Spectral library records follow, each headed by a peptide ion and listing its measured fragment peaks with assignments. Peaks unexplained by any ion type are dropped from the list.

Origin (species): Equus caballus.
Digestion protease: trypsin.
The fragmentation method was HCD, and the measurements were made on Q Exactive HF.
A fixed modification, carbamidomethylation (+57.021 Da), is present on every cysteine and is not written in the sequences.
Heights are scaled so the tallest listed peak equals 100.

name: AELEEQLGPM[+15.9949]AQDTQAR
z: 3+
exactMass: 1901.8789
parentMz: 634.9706
peak_list:
- peak_mz: 155.082
  intensity: 21
  annotation: "internal GP"
- peak_mz: 173.093
  intensity: 67
  annotation: "a2"
- peak_mz: 175.120
  intensity: 21
  annotation: "y1"
- peak_mz: 201.088
  intensity: 99
  annotation: "b2"
- peak_mz: 215.140
  intensity: 16
  annotation: "internal EL-CO"
- peak_mz: 240.100
  intensity: 16
  annotation: "internal EQ-H2O"
- peak_mz: 243.135
  intensity: 34
  annotation: "internal EL"
- peak_mz: 245.097
  intensity: 19
  annotation: "internal PM[+15.9949]"
- peak_mz: 246.157
  intensity: 14
  annotation: "y2"
- peak_mz: 258.110
  intensity: 20
  annotation: "internal EQ"
- peak_mz: 302.119
  intensity: 16
  annotation: "internal GPM[+15.9949]"
- peak_mz: 314.172
  intensity: 27
  annotation: "b3"
- peak_mz: 369.142
  intensity: 24
  annotation: "internal EEQ-H2O"
- peak_mz: 372.178
  intensity: 14
  annotation: "internal ELE"
- peak_mz: 373.157
  intensity: 10
  annotation: "internal GPM[+15.9949]A"
- peak_mz: 374.214
  intensity: 13
  annotation: "y3"
- peak_mz: 387.152
  intensity: 18
  annotation: "internal EEQ"
- peak_mz: 443.215
  intensity: 11
  annotation: "b4"
- peak_mz: 475.264
  intensity: 51
  annotation: "y4"
- peak_mz: 485.243
  intensity: 23
  annotation: "y9-CH4SO 2+"
- peak_mz: 500.239
  intensity: 11
  annotation: "internal LEEQ"
- peak_mz: 513.755
  intensity: 21
  annotation: "y10-CH4SO 2+"
- peak_mz: 517.242
  intensity: 65
  annotation: "y9 2+"
- peak_mz: 545.752
  intensity: 29
  annotation: "y10 2+"
- peak_mz: 590.292
  intensity: 75
  annotation: "y5"
- peak_mz: 602.295
  intensity: 13
  annotation: "y11 2+"
- peak_mz: 700.325
  intensity: 14
  annotation: "b6"
- peak_mz: 718.349
  intensity: 68
  annotation: "y6"
- peak_mz: 789.389
  intensity: 100
  annotation: "y7"
- peak_mz: 870.427
  intensity: 14
  annotation: "b8"
- peak_mz: 872.425
  intensity: 12
  annotation: "y8-CH4SO"
- peak_mz: 936.422
  intensity: 20
  annotation: "y8"
- peak_mz: 969.477
  intensity: 23
  annotation: "y9-CH4SO"
- peak_mz: 1026.498
  intensity: 38
  annotation: "y10-CH4SO"
- peak_mz: 1033.472
  intensity: 27
  annotation: "y9"
- peak_mz: 1090.496
  intensity: 49
  annotation: "y10"
- peak_mz: 1203.580
  intensity: 10
  annotation: "y11"
Estimated confidence: near certain

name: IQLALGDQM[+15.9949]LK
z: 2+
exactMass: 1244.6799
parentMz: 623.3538
peak_list:
- peak_mz: 86.097
  intensity: 100
  annotation: "imm L/I"
- peak_mz: 101.072
  intensity: 11
  annotation: "imm Q"
- peak_mz: 104.054
  intensity: 5
  annotation: "imm M"
- peak_mz: 129.103
  intensity: 14
  annotation: "y1-H2O"
- peak_mz: 130.087
  intensity: 8
  annotation: "y1-NH3"
- peak_mz: 143.119
  intensity: 9
  annotation: "internal LG-CO"
- peak_mz: 147.114
  intensity: 13
  annotation: "y1"
- peak_mz: 171.114
  intensity: 6
  annotation: "internal LG"
- peak_mz: 214.156
  intensity: 6
  annotation: "a2"
- peak_mz: 225.124
  intensity: 10
  annotation: "b2-NH3"
- peak_mz: 242.151
  intensity: 46
  annotation: "b2"
- peak_mz: 313.189
  intensity: 4
  annotation: "internal QLA"
- peak_mz: 355.236
  intensity: 9
  annotation: "b3"
- peak_mz: 643.343
  intensity: 7
  annotation: "y6-CH4SO"
- peak_mz: 707.342
  intensity: 13
  annotation: "y6"
- peak_mz: 756.427
  intensity: 7
  annotation: "y7-CH4SO"
- peak_mz: 820.428
  intensity: 11
  annotation: "y7"
- peak_mz: 827.469
  intensity: 8
  annotation: "y8-CH4SO"
- peak_mz: 891.466
  intensity: 12
  annotation: "y8"
- peak_mz: 940.550
  intensity: 16
  annotation: "y9-CH4SO"
- peak_mz: 1004.549
  intensity: 19
  annotation: "y9"
Estimated confidence: near certain

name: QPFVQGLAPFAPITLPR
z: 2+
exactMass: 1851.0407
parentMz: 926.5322
peak_list:
- peak_mz: 175.120
  intensity: 3
  annotation: "y1"
- peak_mz: 219.150
  intensity: 19
  annotation: "internal FV-CO"
- peak_mz: 228.135
  intensity: 4
  annotation: "internal VQ"
- peak_mz: 245.131
  intensity: 3
  annotation: "internal PF"
- peak_mz: 247.145
  intensity: 5
  annotation: "internal FV"
- peak_mz: 272.173
  intensity: 11
  annotation: "y2"
- peak_mz: 299.173
  intensity: 5
  annotation: "internal QGL"
- peak_mz: 356.161
  intensity: 5
  annotation: "b3-NH3"
- peak_mz: 370.209
  intensity: 4
  annotation: "internal QGLA"
- peak_mz: 375.204
  intensity: 4
  annotation: "internal FVQ"
- peak_mz: 385.257
  intensity: 3
  annotation: "y3"
- peak_mz: 455.231
  intensity: 19
  annotation: "b4-NH3"
- peak_mz: 472.259
  intensity: 5
  annotation: "b4"
- peak_mz: 486.308
  intensity: 4
  annotation: "y4"
- peak_mz: 583.290
  intensity: 15
  annotation: "b5-NH3"
- peak_mz: 640.312
  intensity: 54
  annotation: "b6-NH3"
- peak_mz: 696.443
  intensity: 17
  annotation: "y6"
- peak_mz: 753.397
  intensity: 9
  annotation: "b7-NH3"
- peak_mz: 767.480
  intensity: 6
  annotation: "y7"
- peak_mz: 824.428
  intensity: 4
  annotation: "b8-NH3"
- peak_mz: 914.549
  intensity: 2
  annotation: "y8"
- peak_mz: 1011.602
  intensity: 100
  annotation: "y9"
- peak_mz: 1082.641
  intensity: 49
  annotation: "y10"
- peak_mz: 1195.719
  intensity: 7
  annotation: "y11"
- peak_mz: 1252.748
  intensity: 35
  annotation: "y12"
- peak_mz: 1363.781
  intensity: 3
  annotation: "y13-NH3"
- peak_mz: 1380.810
  intensity: 9
  annotation: "y13"
Estimated confidence: near certain

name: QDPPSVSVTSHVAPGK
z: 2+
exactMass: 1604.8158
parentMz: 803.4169
peak_list:
- peak_mz: 129.103
  intensity: 6
  annotation: "y1-H2O"
- peak_mz: 147.113
  intensity: 4
  annotation: "y1"
- peak_mz: 185.093
  intensity: 4
  annotation: "internal PS"
- peak_mz: 204.135
  intensity: 4
  annotation: "y2"
- peak_mz: 226.083
  intensity: 4
  annotation: "b2-H2O"
- peak_mz: 244.094
  intensity: 8
  annotation: "b2"
- peak_mz: 283.179
  intensity: 3
  annotation: "y3-H2O"
- peak_mz: 301.189
  intensity: 42
  annotation: "y3"
- peak_mz: 324.121
  intensity: 4
  annotation: "b3-NH3"
- peak_mz: 341.147
  intensity: 5
  annotation: "b3"
- peak_mz: 372.226
  intensity: 13
  annotation: "y4"
- peak_mz: 471.295
  intensity: 3
  annotation: "y5"
- peak_mz: 633.351
  intensity: 6
  annotation: "y13 2+"
- peak_mz: 672.872
  intensity: 5
  annotation: "y14-H2O 2+"
- peak_mz: 681.875
  intensity: 100
  annotation: "y14 2+"
- peak_mz: 794.410
  intensity: 10
  annotation: "parent-H2O 2+"
- peak_mz: 796.436
  intensity: 5
  annotation: "y8"
- peak_mz: 895.502
  intensity: 4
  annotation: "y9"
- peak_mz: 965.515
  intensity: 3
  annotation: "y10-NH3"
- peak_mz: 982.537
  intensity: 13
  annotation: "y10"
- peak_mz: 1081.606
  intensity: 4
  annotation: "y11"
- peak_mz: 1168.643
  intensity: 5
  annotation: "y12"
- peak_mz: 1265.695
  intensity: 12
  annotation: "y13"
- peak_mz: 1287.645
  intensity: 3
  annotation: "b13-H2O"
- peak_mz: 1288.630
  intensity: 4
  annotation: "b13-NH3"
- peak_mz: 1362.747
  intensity: 8
  annotation: "y14"
Estimated confidence: near certain